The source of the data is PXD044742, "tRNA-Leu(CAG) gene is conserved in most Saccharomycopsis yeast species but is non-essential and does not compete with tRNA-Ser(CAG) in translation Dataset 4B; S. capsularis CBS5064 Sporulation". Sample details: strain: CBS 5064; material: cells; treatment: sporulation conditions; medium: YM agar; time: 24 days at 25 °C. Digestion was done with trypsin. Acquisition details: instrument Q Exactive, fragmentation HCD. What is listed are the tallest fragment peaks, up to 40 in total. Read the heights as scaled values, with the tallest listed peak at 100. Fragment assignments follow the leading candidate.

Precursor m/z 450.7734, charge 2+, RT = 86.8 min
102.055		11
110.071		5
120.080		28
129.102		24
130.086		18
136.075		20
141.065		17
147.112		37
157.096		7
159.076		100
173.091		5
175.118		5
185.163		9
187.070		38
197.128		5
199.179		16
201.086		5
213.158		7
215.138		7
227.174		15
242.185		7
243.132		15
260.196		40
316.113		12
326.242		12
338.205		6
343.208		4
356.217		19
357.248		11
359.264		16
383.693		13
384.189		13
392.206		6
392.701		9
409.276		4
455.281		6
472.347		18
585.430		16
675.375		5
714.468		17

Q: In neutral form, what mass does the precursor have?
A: In daltons, 899.532, from (m/z − 1.00728) × 2.

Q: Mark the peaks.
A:
Imm-E	102.06
y1-H2O	129.10
y1-NH3	130.09
y1	147.11
a2	159.08
AE-CO internal	173.09
LV-CO internal	185.16
b2	187.07
LL-CO internal	199.18
AE internal	201.09
LV internal	213.16
EL-CO internal	215.14
LL internal	227.17
y2-H2O	242.19
EL internal	243.13
y2	260.20
b3	316.11
LLV internal	326.24
ELL-H2O internal	338.21
ELL internal	356.22
y3	359.26
ELLV internal	455.28
y4	472.35
y5	585.43
y6	714.47

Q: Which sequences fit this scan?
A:
- DAELLVLK (prob. 0.99)

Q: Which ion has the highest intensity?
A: mz=159.076; ion=a2; description=the first 2 residues (DA), charge 1+, minus CO